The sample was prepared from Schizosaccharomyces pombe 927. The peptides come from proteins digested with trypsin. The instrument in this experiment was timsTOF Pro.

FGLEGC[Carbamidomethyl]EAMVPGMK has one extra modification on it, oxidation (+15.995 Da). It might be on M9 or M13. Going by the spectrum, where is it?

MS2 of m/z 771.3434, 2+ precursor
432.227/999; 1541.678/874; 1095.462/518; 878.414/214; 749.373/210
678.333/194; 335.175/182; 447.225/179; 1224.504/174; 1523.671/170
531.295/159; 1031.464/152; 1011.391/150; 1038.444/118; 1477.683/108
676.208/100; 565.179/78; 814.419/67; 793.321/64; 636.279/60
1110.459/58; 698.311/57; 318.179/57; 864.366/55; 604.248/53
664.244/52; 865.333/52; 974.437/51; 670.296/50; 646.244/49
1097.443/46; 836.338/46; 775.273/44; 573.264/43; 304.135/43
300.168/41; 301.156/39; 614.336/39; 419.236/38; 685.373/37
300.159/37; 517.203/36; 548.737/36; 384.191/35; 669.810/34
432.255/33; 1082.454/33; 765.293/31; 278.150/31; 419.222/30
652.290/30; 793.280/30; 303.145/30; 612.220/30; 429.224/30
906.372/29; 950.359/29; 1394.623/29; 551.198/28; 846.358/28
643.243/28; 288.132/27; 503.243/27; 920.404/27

It is on M9, making the peptide FGLEGC[Carbamidomethyl]EAM[Oxidation]VPGMK. A modification at M9 accounts for y3 at 335.175, y4 at 432.227 and y5 at 531.295, whereas one at M13 does not.

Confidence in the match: very high
Peaks accounted for: 278.150 y2 | 335.175 y3 | 432.227 y4 | 531.295 y5 | 678.333 y6 | 749.373 y7 | 878.414 y8 | 1038.444 y9 | 1095.462 y10 | 1224.504 y11 | 1394.623 y13 | 318.179 b3 | 447.225 b4 | 793.321 b7 | 864.366 b8 | 1011.391 b9 | 1110.459 b10 | 614.336 y6-CH4SO | 685.373 y7-CH4SO | 814.419 y8-CH4SO | 1031.464 y10-CH4SO | 604.248 y11-NH3 2+ | 300.168 b3-H2O | 846.358 b8-H2O | 1541.678 precursor